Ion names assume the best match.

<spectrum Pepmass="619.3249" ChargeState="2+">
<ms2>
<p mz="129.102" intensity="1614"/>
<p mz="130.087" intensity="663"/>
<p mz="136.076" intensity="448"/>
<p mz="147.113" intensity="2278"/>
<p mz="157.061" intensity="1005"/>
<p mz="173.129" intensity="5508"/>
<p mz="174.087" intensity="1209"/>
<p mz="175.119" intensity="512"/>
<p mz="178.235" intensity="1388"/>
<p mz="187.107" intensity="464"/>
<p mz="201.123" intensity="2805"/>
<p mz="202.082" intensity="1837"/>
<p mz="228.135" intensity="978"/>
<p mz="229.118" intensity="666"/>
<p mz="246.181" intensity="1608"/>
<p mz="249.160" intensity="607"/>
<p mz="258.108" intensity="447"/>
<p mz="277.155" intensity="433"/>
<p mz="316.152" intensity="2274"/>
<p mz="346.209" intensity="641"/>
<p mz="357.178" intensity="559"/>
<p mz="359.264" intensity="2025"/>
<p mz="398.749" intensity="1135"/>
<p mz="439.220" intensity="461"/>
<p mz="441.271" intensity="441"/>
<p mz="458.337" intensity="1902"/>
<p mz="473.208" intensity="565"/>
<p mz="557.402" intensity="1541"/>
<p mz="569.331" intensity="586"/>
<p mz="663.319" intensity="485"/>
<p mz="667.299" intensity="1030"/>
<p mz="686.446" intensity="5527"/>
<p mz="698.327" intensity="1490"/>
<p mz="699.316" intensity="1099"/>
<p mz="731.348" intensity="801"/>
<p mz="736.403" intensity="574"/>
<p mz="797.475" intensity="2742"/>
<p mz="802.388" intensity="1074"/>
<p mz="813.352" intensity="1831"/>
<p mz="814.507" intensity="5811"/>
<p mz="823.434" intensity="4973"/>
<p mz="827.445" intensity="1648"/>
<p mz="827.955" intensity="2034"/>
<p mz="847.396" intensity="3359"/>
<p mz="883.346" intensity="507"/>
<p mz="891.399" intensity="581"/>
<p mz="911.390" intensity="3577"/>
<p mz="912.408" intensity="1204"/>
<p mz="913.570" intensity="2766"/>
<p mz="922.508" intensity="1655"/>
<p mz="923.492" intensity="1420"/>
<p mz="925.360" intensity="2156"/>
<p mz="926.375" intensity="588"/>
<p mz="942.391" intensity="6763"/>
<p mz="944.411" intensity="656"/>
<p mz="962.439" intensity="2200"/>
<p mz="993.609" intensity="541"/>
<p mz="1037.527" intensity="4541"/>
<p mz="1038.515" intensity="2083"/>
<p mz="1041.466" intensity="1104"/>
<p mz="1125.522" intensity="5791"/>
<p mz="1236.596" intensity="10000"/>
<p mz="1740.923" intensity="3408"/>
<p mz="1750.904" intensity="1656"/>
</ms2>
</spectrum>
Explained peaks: y1 at 147.113, y3 at 346.209, y6 at 736.403, y7 at 823.434, y8 at 922.508, y9 at 1037.527, b2 at 201.123, b3 at 316.152, y1-H2O at 129.102, y1-NH3 at 130.087, a2 at 173.129, immonium Y at 136.076
Leading candidate: SIDVSYNIAQK
Certainty: 0.99
Close rivals: n/a
Chemical formula: C54H88N14O19
Precursor mass error: +0.2 ppm
Explained intensity: 23%
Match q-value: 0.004

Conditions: Organisms in this study: Spodoptera frugiperda and Trichoplusia ni. Experimental condition: strain: High Five; material: cells; extract: tryptic peptides, high pH reversed-phase prefractionated; method: MaxQuant Andromeda peak list, HCD FTMS. Digestion of the proteins employed trypsin. Fragment m/z values are singly charged equivalents where a charge could be assigned, and as recorded otherwise.